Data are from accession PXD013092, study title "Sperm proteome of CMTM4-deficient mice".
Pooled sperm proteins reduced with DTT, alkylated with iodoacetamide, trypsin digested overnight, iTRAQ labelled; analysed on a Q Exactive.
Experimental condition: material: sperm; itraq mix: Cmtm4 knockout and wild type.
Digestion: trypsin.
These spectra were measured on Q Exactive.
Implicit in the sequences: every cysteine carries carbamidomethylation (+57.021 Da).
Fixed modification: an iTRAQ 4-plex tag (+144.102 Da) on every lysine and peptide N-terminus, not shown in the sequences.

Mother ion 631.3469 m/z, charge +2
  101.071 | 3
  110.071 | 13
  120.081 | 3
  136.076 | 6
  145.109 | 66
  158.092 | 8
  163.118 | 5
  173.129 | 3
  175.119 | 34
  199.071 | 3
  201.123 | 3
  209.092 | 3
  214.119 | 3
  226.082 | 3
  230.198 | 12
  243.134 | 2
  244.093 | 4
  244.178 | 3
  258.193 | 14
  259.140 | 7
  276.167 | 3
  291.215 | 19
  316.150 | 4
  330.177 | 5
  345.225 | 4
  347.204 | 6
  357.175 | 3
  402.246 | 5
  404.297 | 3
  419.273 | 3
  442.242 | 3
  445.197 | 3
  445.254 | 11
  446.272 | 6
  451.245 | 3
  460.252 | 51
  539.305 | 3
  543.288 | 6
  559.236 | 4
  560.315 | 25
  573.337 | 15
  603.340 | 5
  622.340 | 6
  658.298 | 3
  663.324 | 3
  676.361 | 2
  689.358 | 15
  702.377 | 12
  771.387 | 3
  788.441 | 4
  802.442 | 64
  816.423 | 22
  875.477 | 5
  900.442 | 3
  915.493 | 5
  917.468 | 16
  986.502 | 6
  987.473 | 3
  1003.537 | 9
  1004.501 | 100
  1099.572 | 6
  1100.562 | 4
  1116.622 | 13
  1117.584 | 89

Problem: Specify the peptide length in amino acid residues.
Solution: Number of residues: 10.

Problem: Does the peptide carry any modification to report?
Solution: No reportable modification.

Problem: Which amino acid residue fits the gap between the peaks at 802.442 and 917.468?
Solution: The interval measures 115.026 and matches aspartate (D), residue mass 115.027.

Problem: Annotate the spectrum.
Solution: 145.109 tag ion, 158.092 y1-NH3, 175.119 y1, 214.119 int(NV), 226.082 int(EN-H2O), 230.198 a1, 243.134 int(LE), 244.093 int(EN), 258.193 b1, 259.140 y2-NH3, 276.167 y2, 316.150 int(SDL), 330.177 y3-NH3, 345.225 b2, 347.204 y3, 357.175 int(LEN), 442.242 b3-H2O, 446.272 y4, 460.252 b3, 543.288 y5-NH3, 560.315 y5, 573.337 b4, 622.340 parent-H2O^2, 689.358 y6, 702.377 b5, 802.442 y7, 816.423 b6, 900.442 y8-NH3, 915.493 b7, 917.468 y8, 987.473 y9-NH3, 1004.501 y9

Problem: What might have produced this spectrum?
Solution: ISDLENVATR [high]

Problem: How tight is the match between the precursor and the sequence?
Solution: Calculated m/z: 631.3471; error: -0.3 ppm.

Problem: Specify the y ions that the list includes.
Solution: y1, y2, y3, y4, y5, y6, y7, y8 and y9.

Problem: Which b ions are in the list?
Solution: b1, b2, b3, b4, b5, b6 and b7.

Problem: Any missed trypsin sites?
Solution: Missed sites: 0.